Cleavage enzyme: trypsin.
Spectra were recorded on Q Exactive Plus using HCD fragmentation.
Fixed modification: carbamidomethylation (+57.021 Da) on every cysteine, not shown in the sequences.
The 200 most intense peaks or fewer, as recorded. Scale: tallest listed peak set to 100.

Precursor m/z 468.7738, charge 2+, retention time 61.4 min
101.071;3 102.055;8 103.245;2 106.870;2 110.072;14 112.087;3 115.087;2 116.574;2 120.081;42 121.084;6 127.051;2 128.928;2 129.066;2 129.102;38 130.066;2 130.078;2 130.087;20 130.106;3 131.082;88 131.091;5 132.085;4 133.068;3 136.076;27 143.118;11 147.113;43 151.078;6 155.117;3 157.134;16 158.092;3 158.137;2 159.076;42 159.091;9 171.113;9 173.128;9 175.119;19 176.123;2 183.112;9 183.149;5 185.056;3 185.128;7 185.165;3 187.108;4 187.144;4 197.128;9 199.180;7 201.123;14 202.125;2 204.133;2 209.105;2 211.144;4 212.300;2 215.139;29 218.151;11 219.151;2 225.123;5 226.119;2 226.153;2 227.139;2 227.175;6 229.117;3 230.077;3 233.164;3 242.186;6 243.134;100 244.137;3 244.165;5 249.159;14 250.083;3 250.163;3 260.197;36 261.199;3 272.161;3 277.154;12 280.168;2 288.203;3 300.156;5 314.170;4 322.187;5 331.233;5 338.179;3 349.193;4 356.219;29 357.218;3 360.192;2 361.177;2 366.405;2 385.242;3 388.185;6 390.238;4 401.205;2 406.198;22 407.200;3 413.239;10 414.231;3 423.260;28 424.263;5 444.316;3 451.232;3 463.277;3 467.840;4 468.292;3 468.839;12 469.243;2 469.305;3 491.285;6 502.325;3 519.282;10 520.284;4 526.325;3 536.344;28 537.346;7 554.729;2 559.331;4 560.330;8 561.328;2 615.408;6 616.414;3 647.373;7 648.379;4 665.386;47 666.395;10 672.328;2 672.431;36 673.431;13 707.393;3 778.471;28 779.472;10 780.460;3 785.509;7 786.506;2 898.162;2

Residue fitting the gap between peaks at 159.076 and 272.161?
For a gap of 113.085, the match is leucine or isoleucine (L/I), with residue mass 113.084.

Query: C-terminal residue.
The residue is lysine (K).

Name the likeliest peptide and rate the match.
SAIEIYLK
Match confidence: confident, 99%

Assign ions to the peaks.
y1 (147.113), y2 (260.197), y3 (423.260), y4 (536.344), y5 (665.386), y6 (778.471), b2 (159.076), b3 (272.161), b4 (401.205), y1-H2O (129.102), y1-NH3 (130.087), y2-H2O (242.186), y5-H2O (647.373), a2 (131.082), a3 (244.165), int(AIE) (314.170), int(IEI) (356.219), int(EIY-H2O) (388.185), int(IYL) (390.238), int(EIY) (406.198), int(IEIY) (519.282), imm. E (102.055), imm. Y (136.076), y1-NH3 isotope (131.091), a2 isotope (132.085), y2 isotope (261.199), int(IEI) isotope (357.218), int(EIY) isotope (407.200), y3 isotope (424.263), int(IEIY) isotope (520.284), y4 isotope (537.346), y5-H2O isotope (648.379), y5 isotope (666.395), y6 isotope (779.472)

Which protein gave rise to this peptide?
N-alpha-acetyltransferase 16, NatA auxiliary subunit (NAA16, Q6N069), residues 560 to 567.

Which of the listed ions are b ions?
b2, b3 and b4.

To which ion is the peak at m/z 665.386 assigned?
mz=665.386; ion=y5; description=the last 5 residues (EIYLK), charge 1+

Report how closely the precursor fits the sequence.
+0.3 ppm, based on a calculated m/z of 468.7737.